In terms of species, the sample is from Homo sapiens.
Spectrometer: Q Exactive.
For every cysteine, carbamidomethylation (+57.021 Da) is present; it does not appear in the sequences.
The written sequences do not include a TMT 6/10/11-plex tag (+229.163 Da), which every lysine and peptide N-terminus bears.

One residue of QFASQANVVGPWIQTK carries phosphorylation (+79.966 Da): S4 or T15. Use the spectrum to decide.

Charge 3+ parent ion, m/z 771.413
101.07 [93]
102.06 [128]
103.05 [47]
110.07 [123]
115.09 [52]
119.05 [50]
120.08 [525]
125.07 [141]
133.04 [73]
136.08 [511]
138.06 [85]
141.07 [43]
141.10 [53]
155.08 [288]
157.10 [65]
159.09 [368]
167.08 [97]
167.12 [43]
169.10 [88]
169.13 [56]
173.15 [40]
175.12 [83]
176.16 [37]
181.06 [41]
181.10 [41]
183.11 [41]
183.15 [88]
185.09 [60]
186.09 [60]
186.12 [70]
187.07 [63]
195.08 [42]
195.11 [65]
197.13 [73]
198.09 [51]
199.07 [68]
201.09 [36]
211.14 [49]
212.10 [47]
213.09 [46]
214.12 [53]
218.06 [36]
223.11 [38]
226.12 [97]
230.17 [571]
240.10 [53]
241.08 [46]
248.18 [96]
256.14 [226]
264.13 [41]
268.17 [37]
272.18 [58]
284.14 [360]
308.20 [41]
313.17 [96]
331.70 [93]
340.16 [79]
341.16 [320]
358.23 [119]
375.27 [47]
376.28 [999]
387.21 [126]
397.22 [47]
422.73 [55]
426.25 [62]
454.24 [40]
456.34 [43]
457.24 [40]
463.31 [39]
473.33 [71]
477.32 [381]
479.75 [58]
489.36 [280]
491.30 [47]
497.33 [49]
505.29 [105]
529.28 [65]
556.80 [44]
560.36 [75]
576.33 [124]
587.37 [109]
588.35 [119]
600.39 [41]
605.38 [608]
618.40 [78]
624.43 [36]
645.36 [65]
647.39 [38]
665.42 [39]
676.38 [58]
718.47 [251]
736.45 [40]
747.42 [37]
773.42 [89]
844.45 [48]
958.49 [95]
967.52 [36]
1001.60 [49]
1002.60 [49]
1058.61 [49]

The ions y(2) at 477.32, y(3) at 605.38 and y(4) at 718.47 fit S4 and not T15. The peptide is QFAS(ph)QANVVGPWIQTK, with the modification on S4.

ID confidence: 99%
Matched peaks: 376.28: y(1), 605.38: y(3), 230.17: whole tag, 120.08: F immonium, 477.32: y(2), 159.09: W immonium, 341.16: int. GPW, 718.47: y(4), 576.33: b(3), 588.35: y(3)-NH3, 358.23: b(1), 587.37: y(3)-H2O, 505.29: b(2), 958.49: b(7)-H3PO4, 101.07: Q immonium, 773.42: b(5)-H3PO4, 529.28: int. WIQT, 645.36: b(4)-H3PO4, 1002.60: y(6) isotope, 1001.60: y(6), 1058.61: y(7), 844.45: b(6)-H3PO4, 397.22: int. PWI, 454.24: int. GPWI